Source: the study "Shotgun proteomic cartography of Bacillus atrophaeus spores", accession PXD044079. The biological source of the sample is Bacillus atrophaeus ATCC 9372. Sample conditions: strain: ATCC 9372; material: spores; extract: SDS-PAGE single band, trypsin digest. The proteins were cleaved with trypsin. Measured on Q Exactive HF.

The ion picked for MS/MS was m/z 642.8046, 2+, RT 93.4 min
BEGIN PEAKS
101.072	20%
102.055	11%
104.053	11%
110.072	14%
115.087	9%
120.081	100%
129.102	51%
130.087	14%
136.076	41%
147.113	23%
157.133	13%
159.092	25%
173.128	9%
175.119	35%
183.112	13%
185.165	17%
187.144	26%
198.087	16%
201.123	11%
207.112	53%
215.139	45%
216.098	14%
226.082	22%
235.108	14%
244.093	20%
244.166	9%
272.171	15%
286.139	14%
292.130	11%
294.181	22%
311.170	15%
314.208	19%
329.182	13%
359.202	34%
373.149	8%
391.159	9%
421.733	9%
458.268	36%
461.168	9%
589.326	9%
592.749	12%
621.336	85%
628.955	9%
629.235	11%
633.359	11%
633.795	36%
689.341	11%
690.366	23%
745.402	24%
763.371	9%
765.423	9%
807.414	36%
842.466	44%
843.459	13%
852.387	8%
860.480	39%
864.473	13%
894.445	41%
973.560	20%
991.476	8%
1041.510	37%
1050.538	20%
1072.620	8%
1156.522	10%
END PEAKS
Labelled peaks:
m/z 120.081: immonium F
m/z 621.336: y5
m/z 207.112: internal FS-CO
m/z 894.445: y7
m/z 136.076: immonium Y
m/z 1041.510: y8
m/z 458.268: y4
m/z 633.795: prec-H2O++
m/z 807.414: y6
m/z 175.119: y1
m/z 359.202: y3
m/z 159.092: immonium W
m/z 226.082: b2-H2O
m/z 244.093: b2
m/z 101.072: a1
m/z 311.170: y5++
m/z 272.171: y2
m/z 235.108: internal FS
m/z 216.098: a2
m/z 461.168: b4-NH3
m/z 391.159: b3
m/z 373.149: b3-H2O
Sequences that fit:
- QDFSWYVSPR, 0.99
Formula: C60H81N15O17
Calculated mass: 1283.5935 Da
Explained intensity: 51%
Cleavages seen: 8 of 9
Source protein: SIR2-like domain-containing protein (BATR1942_18100, A0ABM5M326)
Position in protein: 437-446